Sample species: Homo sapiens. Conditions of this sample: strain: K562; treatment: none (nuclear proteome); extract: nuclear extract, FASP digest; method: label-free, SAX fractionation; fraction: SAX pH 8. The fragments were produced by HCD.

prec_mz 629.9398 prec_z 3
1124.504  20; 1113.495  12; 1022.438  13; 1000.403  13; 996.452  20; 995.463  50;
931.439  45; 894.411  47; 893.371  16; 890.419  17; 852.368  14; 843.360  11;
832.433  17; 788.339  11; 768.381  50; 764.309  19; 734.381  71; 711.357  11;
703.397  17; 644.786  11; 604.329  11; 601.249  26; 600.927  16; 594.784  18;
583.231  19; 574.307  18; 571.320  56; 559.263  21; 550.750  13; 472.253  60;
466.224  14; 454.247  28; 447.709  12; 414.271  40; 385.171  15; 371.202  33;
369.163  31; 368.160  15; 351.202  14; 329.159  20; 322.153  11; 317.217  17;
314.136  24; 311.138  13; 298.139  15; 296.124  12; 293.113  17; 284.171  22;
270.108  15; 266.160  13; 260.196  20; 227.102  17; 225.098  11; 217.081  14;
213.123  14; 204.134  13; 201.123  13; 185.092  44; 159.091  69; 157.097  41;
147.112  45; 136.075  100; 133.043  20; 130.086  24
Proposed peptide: SPEASEYETC(+57.02)YVTSHK - secure
Monoisotopic mass: 1886.7993 Da
Intensity explained: 58%
Cleavages seen: 14 of 15
From protein: Cleavage stimulation factor subunit 1 (CSTF1, Q05048)
Residues: 93-108
Neutral mass: 1886.798 Da
Fragment annotation: immonium Y at 136.075; y6 at 734.381; y4 at 472.253; y5 at 571.320; y8 at 995.463; y7 at 894.411; y1 at 147.112; b2 at 185.092; a2 at 157.097; y3 at 371.202; b6 at 601.249; y1-NH3 at 130.086; b3 at 314.136; y2 at 284.171; y9 at 1124.504; immonium C(cam) at 133.043; b6-H2O at 583.231; b7 at 764.309; int EY at 293.113; int PE at 227.102; y15(3+) at 600.927; b4 at 385.171; int PEA at 298.139; y14(2+) at 852.368; int SE at 217.081; y2-H2O at 266.160; int VT at 201.123; y7(2+) at 447.709; b3-H2O at 296.124; int SH at 225.098; y14-H2O(2+) at 843.360